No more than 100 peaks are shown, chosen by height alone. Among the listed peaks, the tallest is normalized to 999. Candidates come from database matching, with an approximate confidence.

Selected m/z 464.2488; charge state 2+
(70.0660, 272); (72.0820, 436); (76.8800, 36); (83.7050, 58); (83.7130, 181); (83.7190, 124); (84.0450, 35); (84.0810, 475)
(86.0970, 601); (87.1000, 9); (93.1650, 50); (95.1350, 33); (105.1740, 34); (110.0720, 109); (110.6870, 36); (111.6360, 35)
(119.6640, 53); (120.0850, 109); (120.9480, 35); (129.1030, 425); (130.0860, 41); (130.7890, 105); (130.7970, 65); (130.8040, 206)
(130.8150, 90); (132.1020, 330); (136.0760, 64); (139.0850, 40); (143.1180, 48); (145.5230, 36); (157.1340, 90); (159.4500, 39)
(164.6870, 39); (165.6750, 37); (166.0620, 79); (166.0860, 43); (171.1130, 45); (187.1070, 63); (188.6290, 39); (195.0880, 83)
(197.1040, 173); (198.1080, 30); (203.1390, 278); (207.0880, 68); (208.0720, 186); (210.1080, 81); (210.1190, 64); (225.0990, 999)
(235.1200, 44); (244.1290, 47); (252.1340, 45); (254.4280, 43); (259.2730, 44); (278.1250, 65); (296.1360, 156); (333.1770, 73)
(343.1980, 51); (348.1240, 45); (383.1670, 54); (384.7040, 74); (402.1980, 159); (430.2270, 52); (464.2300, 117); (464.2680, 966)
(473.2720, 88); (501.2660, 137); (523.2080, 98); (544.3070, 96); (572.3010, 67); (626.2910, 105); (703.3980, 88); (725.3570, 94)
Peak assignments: 225.0990 [b(2)], 86.0970 [imm(L/I)], 84.0810 [imm(K-17)], 72.0820 [imm(V)], 132.1020 [y(1)], 203.1390 [y(2)], 197.1040 [a(2)], 402.1980 [int(ASKD)], 296.1360 [b(3)], 110.0720 [imm(H)], 626.2910 [b(6)], 725.3570 [b(7)], 703.3980 [y(7)], 207.0880 [b(2)-18], 278.1250 [b(3)-18], 383.1670 [b(4)], 430.2270 [int(SKDV)], 343.1980 [y(7)-18^2], 143.1180 [int(VA-28)], 244.1290 [int(KD)], 171.1130 [int(VA)], 198.1080 [a(2) 13C], 87.1000 [imm(L/I) 13C]
Top candidate: SHASKDVAI - firm, 99%
Modified residues: none
Molecular formula: C39H66N12O14
Monoisotopic mass: 926.4821 Da
Error: +1.0 ppm
Intensity explained: 47%
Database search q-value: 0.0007
Protein match: Syntaxin-5 (STX5, Q13190)
Residues: 237-245
Species: Homo sapiens
Precursor neutral mass: 926.483 Da

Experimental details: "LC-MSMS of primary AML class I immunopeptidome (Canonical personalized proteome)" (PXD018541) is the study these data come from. Taxon: Homo sapiens. About 98 million thawed leukemic blasts were snap-frozen. MHC class I peptides were immunopurified and analysed by label-free LC-MS/MS on a Q Exactive HF, mostly in two technical replicates per sample. The peptides went into the measurement without being digested by a protease. Mass spectrometer: Q Exactive HF.